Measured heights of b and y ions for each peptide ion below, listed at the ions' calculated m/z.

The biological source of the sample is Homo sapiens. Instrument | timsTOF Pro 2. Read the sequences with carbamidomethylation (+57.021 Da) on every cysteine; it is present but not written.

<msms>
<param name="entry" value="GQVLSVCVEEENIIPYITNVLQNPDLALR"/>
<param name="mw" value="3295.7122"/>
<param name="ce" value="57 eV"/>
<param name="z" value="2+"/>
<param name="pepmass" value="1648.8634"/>
<peak_list>
<Peak x="359.240" I="1000" ion="y3"/>
<Peak x="798.447" I="597" ion="y7"/>
<Peak x="926.505" I="193" ion="y8"/>
<Peak x="972.482" I="175" ion="b9"/>
<Peak x="1039.589" I="438" ion="y9"/>
<Peak x="1230.567" I="807" ion="b11"/>
<Peak x="1252.701" I="175" ion="y11"/>
<Peak x="1353.749" I="404" ion="y12"/>
<Peak x="1457.694" I="228" ion="b13"/>
<Peak x="1570.778" I="438" ion="b14"/>
</peak_list>
</msms>

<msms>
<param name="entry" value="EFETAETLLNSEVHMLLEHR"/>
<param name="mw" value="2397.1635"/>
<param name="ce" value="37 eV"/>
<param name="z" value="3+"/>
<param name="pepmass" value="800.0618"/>
<peak_list>
<Peak x="277.118" I="452" ion="b2"/>
<Peak x="312.178" I="274" ion="y2"/>
<Peak x="406.161" I="917" ion="b3"/>
<Peak x="441.220" I="940" ion="y3"/>
<Peak x="468.248" I="714" ion="y7^2"/>
<Peak x="507.209" I="917" ion="b4"/>
<Peak x="517.782" I="369" ion="y8^2"/>
<Peak x="554.305" I="810" ion="y4"/>
<Peak x="578.246" I="310" ion="b5"/>
<Peak x="625.819" I="821" ion="y10^2"/>
<Peak x="667.389" I="964" ion="y5"/>
<Peak x="682.841" I="869" ion="y11^2"/>
<Peak x="707.288" I="274" ion="b6"/>
<Peak x="739.383" I="440" ion="y12^2"/>
<Peak x="795.925" I="298" ion="y13^2"/>
<Peak x="798.429" I="393" ion="y6"/>
<Peak x="846.448" I="762" ion="y14^2"/>
<Peak x="910.970" I="1000" ion="y15^2"/>
<Peak x="935.488" I="667" ion="y7"/>
<Peak x="946.488" I="631" ion="y16^2"/>
<Peak x="997.012" I="786" ion="y17^2"/>
<Peak x="1034.556" I="274" ion="y8"/>
<Peak x="1061.533" I="119" ion="y18^2"/>
<Peak x="1163.599" I="571" ion="y9"/>
<Peak x="1250.631" I="738" ion="y10"/>
<Peak x="1364.674" I="476" ion="y11"/>
<Peak x="1477.758" I="119" ion="y12"/>
<Peak x="1691.890" I="119" ion="y14"/>
</peak_list>
</msms>

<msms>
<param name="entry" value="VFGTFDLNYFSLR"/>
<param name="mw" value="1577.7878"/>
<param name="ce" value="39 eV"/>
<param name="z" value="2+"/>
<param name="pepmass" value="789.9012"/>
<peak_list>
<Peak x="304.166" I="1000" ion="b3"/>
<Peak x="685.367" I="133" ion="y5"/>
<Peak x="799.410" I="444" ion="y6"/>
<Peak x="912.494" I="133" ion="y7"/>
<Peak x="1027.521" I="556" ion="y8"/>
<Peak x="1204.567" I="478" ion="b10"/>
<Peak x="1332.658" I="122" ion="y11"/>
</peak_list>
</msms>

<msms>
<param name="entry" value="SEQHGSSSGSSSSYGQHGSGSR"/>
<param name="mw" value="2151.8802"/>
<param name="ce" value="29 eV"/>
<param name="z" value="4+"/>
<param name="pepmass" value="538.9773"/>
<peak_list>
<Peak x="300.646" I="567" ion="y6^2"/>
<Peak x="393.186" I="527" ion="y8^2"/>
<Peak x="463.226" I="865" ion="y5"/>
<Peak x="474.718" I="1000" ion="y9^2"/>
<Peak x="482.199" I="270" ion="b4"/>
<Peak x="518.234" I="662" ion="y10^2"/>
<Peak x="539.221" I="446" ion="b5"/>
<Peak x="561.750" I="811" ion="y11^2"/>
<Peak x="600.285" I="946" ion="y6"/>
<Peak x="605.266" I="689" ion="y12^2"/>
<Peak x="626.253" I="716" ion="b6"/>
<Peak x="648.782" I="1000" ion="y13^2"/>
<Peak x="677.293" I="703" ion="y14^2"/>
<Peak x="713.279" I="865" ion="b15^2"/>
<Peak x="713.285" I="162" ion="b7"/>
<Peak x="728.343" I="919" ion="y7"/>
<Peak x="785.365" I="338" ion="y8"/>
<Peak x="800.317" I="135" ion="b8"/>
<Peak x="857.338" I="473" ion="b9"/>
<Peak x="944.370" I="338" ion="b10"/>
<Peak x="948.428" I="852" ion="y9"/>
</peak_list>
</msms>

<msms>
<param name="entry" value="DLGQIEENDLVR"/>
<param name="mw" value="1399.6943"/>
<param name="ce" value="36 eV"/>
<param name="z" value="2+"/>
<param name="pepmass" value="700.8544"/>
<peak_list>
<Peak x="387.271" I="500" ion="y3"/>
<Peak x="502.298" I="595" ion="y4"/>
<Peak x="616.341" I="857" ion="y5"/>
<Peak x="745.384" I="952" ion="y6"/>
<Peak x="874.427" I="1000" ion="y7"/>
<Peak x="987.511" I="524" ion="y8"/>
<Peak x="1172.591" I="310" ion="y10"/>
</peak_list>
</msms>

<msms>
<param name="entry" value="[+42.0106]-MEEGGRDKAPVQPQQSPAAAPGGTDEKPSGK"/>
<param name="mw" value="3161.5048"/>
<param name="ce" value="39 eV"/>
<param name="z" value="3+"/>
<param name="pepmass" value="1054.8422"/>
<peak_list>
<Peak x="516.314" I="306" ion="y5"/>
<Peak x="645.357" I="833" ion="y6"/>
<Peak x="670.817" I="639" ion="b12^2"/>
<Peak x="817.315" I="1000" ion="b7"/>
<Peak x="1016.447" I="667" ion="b9"/>
<Peak x="1173.606" I="361" ion="y24^2"/>
<Peak x="1340.626" I="389" ion="b12"/>
</peak_list>
</msms>

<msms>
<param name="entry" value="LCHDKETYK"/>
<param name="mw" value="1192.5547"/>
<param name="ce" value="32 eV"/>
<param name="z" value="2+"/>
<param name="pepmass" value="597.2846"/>
<peak_list>
<Peak x="310.176" I="574" ion="y2"/>
<Peak x="411.224" I="164" ion="y3"/>
<Peak x="526.208" I="721" ion="b4"/>
<Peak x="540.266" I="213" ion="y4"/>
<Peak x="668.361" I="787" ion="y5"/>
<Peak x="783.345" I="1000" ion="b6"/>
<Peak x="783.388" I="213" ion="y6"/>
<Peak x="920.447" I="361" ion="y7"/>
</peak_list>
</msms>